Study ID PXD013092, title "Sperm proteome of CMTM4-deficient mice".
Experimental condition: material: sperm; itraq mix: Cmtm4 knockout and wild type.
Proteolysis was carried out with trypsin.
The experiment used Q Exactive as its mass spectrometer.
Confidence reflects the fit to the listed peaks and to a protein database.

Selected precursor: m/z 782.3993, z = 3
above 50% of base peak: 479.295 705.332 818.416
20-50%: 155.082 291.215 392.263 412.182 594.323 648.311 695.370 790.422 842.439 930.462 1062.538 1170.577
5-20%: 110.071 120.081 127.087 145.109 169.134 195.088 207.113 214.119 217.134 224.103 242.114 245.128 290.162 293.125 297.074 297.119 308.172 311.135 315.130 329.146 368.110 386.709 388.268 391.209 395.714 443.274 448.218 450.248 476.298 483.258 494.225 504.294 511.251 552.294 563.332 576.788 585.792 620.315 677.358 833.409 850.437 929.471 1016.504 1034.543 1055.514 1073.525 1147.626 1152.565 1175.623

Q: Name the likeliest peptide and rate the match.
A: (+42.01)-GTNPVHGLPFLPGSSFTDSTK(+144.10)
Probability: 0.99

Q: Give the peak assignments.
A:
| m/z | ion |
|---|---|
| 110.07 | H immonium |
| 120.08 | F immonium |
| 127.09 | int. PG-CO |
| 145.11 | tag ion |
| 155.08 | int. PG |
| 195.09 | int. HG |
| 217.13 | int. PF-CO |
| 224.10 | int. PGS-H2O |
| 242.11 | int. PGS |
| 245.13 | int. PF |
| 291.22 | y1 |
| 297.12 | b3-H2O |
| 308.17 | int. HGL |
| 315.13 | b3 |
| 329.15 | int. PGSS |
| 391.21 | int. PVHG |
| 392.26 | y2 |
| 412.18 | b4 |
| 479.30 | y3 |
| 483.26 | a5 |
| 494.23 | b5-NH3 |
| 504.29 | int. PVHGL |
| 511.25 | b5 |
| 576.79 | y10-H2O++ |
| 585.79 | y10++ |
| 594.32 | y4 |
| 620.32 | a6 |
| 648.31 | b6 |
| 677.36 | y5-H2O |
| 695.37 | y5 |
| 705.33 | b7 |
| 790.42 | a8 |
| 818.42 | b8 |
| 842.44 | y6 |
| 929.47 | y7 |
| 1016.50 | y8 |
| 1034.54 | a10 |
| 1055.51 | y9-H2O |
| 1062.54 | b10 |
| 1073.53 | y9 |
| 1147.63 | a11 |
| 1152.57 | y10-H2O |
| 1170.58 | y10 |
| 1175.62 | b11 |

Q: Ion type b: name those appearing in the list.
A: b3, b4, b5, b6, b7, b8, b10 and b11.

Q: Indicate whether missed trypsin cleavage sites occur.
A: There are none.